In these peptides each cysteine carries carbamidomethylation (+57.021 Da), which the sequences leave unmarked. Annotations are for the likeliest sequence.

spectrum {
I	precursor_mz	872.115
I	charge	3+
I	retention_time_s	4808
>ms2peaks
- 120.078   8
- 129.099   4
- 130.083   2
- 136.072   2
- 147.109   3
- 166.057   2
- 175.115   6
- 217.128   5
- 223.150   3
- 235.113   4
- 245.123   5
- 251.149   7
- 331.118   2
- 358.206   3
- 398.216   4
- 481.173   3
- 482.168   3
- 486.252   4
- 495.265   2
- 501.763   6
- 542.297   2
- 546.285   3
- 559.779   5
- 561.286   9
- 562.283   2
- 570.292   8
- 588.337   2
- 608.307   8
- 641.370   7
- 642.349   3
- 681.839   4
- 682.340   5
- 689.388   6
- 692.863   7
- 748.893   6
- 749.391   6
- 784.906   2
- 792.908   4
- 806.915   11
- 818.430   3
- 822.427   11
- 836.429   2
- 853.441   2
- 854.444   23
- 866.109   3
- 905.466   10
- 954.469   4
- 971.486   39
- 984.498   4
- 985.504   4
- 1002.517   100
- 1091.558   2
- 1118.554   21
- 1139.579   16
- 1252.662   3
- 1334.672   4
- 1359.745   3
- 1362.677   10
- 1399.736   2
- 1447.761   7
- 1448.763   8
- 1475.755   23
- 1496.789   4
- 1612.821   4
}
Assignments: 588.337 is y5 | 689.388 is y6 | 818.430 is y7 | 905.466 is y8 | 1002.517 is y9 | 501.763 is y9^2+ | 1139.579 is y10 | 570.292 is y10^2+ | 1252.662 is y11 | 1399.736 is y12 | 1496.789 is y13 | 748.893 is y13^2+ | 822.427 is y14^2+ | 542.297 is b5 | 641.370 is b6 | 971.486 is b9 | 486.252 is b9^2+ | 1118.554 is b10 | 559.779 is b10^2+ | 608.307 is b11^2+ | 1362.677 is b12 | 681.839 is b12^2+ | 1475.755 is b13 | 1612.821 is b14 | 806.915 is b14^2+ | 984.498 is y9-H2O | 985.504 is y9-NH3 | 561.286 is y10-H2O^2+ | 954.469 is b9-NH3 | 1334.672 is a12 | 1447.761 is a13 | 866.109 is precursor-H2O^3+ | 251.149 is LH internal | 398.216 is FLH internal | 120.078 is imm F | 682.340 is b12^2+ isotope | 749.391 is y13^2+ isotope | 1448.763 is a13 isotope
Rank 1: RSGLQVSQDFPFLHPSETSVLNR (high)
Mods: none
Elemental formula: C115H180N34O36
Calculated monoisotopic mass: 2613.3299 Da
Intensity explained: 79%
Protein match: Gamma-tubulin complex component 4 (TUBGCP4, Q9UGJ1)

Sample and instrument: The biological material was derived from Homo sapiens. Experimental condition: run type: fraction series; strain: HEK293; material: cells; dose: 1 mg peptide; fraction: 04. Digestion protease: trypsin. Peptides were fragmented with HCD.